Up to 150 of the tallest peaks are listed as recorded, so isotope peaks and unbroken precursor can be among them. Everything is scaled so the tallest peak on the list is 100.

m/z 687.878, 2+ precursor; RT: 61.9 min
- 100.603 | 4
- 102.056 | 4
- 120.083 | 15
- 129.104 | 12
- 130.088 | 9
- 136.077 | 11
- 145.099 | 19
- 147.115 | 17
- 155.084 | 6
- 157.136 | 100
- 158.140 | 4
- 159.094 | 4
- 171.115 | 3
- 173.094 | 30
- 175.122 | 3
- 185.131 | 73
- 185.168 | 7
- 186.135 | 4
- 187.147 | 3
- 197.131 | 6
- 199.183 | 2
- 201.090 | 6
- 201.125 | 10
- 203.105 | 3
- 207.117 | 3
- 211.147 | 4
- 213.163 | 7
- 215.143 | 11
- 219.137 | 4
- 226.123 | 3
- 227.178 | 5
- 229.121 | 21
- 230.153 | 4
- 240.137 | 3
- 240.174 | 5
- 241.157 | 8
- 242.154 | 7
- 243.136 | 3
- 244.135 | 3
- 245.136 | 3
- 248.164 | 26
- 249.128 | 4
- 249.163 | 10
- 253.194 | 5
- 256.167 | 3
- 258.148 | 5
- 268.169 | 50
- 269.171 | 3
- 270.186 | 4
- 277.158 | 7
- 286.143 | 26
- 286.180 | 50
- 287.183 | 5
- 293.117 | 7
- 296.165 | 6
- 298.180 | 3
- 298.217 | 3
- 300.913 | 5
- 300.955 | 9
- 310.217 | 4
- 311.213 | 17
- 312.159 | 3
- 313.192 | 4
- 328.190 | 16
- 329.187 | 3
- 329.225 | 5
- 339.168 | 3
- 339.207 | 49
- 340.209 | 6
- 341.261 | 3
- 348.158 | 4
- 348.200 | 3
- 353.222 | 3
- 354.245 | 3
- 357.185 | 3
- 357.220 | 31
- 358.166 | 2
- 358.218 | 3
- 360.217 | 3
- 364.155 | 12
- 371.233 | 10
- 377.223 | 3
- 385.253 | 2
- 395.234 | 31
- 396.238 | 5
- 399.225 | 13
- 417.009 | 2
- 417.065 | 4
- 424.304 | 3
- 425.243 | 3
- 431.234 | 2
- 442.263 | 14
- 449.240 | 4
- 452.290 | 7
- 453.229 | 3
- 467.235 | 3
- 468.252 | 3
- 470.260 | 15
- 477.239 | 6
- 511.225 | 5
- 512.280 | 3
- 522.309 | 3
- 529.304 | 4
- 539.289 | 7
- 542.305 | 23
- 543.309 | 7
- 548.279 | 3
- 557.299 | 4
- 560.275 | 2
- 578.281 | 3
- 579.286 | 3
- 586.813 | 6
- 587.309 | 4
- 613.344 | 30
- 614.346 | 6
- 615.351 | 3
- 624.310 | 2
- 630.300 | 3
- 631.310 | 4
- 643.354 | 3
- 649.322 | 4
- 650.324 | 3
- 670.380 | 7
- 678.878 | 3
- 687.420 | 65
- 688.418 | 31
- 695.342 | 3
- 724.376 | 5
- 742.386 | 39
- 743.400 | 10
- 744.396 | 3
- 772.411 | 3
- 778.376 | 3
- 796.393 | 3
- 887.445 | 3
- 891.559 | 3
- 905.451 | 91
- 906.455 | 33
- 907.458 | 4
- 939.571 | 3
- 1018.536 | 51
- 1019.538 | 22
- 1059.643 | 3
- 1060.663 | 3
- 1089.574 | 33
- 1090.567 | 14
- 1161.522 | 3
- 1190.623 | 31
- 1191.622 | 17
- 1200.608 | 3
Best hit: ALTALYEAFFTK
Assignment confidence: 0.99
Modifications: none; Calculated monoisotopic mass: 1373.7231 Da; Backbone bonds with an ion: 10 of 11; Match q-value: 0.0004
Ions assigned: y1 147.115, y2 248.164, y3 395.234, y4 542.305, y5 613.344, y6 742.386, y7 905.451, y7^2 453.229, y8 1018.536, y9 1089.574, y10 1190.623, b2 185.131, b3 286.180, b4 357.220, y1-18 129.104, y1-17 130.088, y2-18 230.153, y3-18 377.223, y6-18 724.376, y7-18 887.445, y10-18^2 586.813, y11-18^2 643.354, b3-18 268.169, b4-18 339.207, b5-18 452.290, a2 157.136, a4 329.225, prec-18^2 678.878, int. TA-28 145.099, int. TA-18 155.084, int. TA 173.094, int. LT-28 187.147, int. LT-18 197.131, int. EA 201.090, int. LT 215.143, int. FT 249.128, int. LY-28 249.163, int. LY 277.158, int. YE 293.117, int. EAF 348.158, int. YEA 364.155, int. AFFT 467.235, int. ALYE 477.239, int. YEAF 511.225, imm E 102.056, imm F 120.083, imm Y 136.077, a2 13C 158.140, b2 13C 186.135, b3-18 13C 269.171, b3 13C 287.183, b4-18 13C 340.209, y3 13C 396.238, y4 13C 543.309, y10-18^2 13C 587.309, y5 13C 614.346, y5 13C2 615.351, y7 13C 906.455, y7 13C2 907.458, y8 13C 1019.538, y10 13C 1191.622

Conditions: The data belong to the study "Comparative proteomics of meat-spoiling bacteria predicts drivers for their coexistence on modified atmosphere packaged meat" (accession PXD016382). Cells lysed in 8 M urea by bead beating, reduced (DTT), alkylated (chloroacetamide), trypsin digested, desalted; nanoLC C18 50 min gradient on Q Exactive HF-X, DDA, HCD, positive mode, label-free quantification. Experimental condition: material: bacterial cells; medium: meat simulation medium; time: exponential growth phase. The digesting enzyme was trypsin. Instrument: Q Exactive HF-X, HCD.